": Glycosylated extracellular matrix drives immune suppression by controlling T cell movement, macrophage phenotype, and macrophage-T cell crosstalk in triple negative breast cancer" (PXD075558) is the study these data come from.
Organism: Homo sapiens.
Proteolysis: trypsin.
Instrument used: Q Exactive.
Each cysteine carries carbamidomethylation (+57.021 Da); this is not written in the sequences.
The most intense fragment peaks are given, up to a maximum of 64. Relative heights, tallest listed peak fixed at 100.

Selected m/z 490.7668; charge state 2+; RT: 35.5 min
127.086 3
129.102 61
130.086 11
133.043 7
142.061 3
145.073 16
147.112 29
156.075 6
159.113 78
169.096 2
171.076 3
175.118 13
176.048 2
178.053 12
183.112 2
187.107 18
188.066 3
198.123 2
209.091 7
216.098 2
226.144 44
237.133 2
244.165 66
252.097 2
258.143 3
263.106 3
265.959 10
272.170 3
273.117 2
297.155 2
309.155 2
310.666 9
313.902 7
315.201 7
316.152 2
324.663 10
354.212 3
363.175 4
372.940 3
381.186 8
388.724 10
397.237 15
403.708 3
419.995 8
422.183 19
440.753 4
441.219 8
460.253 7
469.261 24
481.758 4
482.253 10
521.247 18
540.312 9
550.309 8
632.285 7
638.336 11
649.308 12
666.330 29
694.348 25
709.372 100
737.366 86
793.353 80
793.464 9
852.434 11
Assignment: [Carbamyl]-GSPRPQAPK
Reliability: leaning, 80%
Could also be: none of these - doubtful, 20%
Observed mass: 979.519 Da
Fragment matches:
147.112 y1
244.165 y2
315.201 y3
540.312 y5
793.464 y7
397.237 y7++
440.753 y8++
188.066 b2
441.219 b4
666.330 b6
737.366 b7
129.102 y1-H2O
130.086 y1-NH3
388.724 y7-NH3++
521.247 b5-NH3
649.308 b6-NH3
324.663 b6-H2O++
638.336 a6
709.372 a7
481.758 parent-H2O++
482.253 parent-NH3++
297.155 int. PQA
550.309 int. PRPQA